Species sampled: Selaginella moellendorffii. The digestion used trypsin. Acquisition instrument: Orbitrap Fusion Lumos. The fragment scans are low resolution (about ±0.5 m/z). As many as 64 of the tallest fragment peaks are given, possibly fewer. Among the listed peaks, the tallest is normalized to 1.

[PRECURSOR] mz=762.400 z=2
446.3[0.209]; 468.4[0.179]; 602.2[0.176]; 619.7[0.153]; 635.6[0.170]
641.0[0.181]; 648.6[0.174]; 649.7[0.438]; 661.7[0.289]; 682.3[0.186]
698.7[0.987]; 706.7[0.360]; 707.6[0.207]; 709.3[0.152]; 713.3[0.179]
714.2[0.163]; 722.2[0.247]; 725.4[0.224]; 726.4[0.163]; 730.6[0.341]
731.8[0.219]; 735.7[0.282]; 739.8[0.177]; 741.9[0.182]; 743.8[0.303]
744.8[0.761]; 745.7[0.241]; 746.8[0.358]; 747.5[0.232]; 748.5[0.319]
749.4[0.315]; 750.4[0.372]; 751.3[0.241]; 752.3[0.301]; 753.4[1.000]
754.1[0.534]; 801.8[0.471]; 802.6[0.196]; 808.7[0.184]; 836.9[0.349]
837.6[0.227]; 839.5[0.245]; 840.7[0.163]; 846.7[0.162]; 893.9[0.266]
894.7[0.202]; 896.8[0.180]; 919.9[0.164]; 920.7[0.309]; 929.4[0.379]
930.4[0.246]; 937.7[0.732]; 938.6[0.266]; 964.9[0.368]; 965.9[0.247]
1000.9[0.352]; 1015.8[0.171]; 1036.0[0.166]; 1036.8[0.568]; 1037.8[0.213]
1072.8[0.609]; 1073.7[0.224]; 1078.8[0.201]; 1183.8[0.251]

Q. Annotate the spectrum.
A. p-H2O++ 753.4 | y8+ 937.7 | y9+ 1036.8 | y11++ 649.7 | y6+ 661.7 | y8+ 13C 938.6 | y10+ 1183.8 | y9+ 13C 1037.8 | y4+ 446.3 | b9+ 1078.8 | y7+ 808.7 | b7-NH3+ 846.7

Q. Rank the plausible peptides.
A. LLNFVEM[Oxidation]NTTGLR
How sure: 99%
Not ruled out: none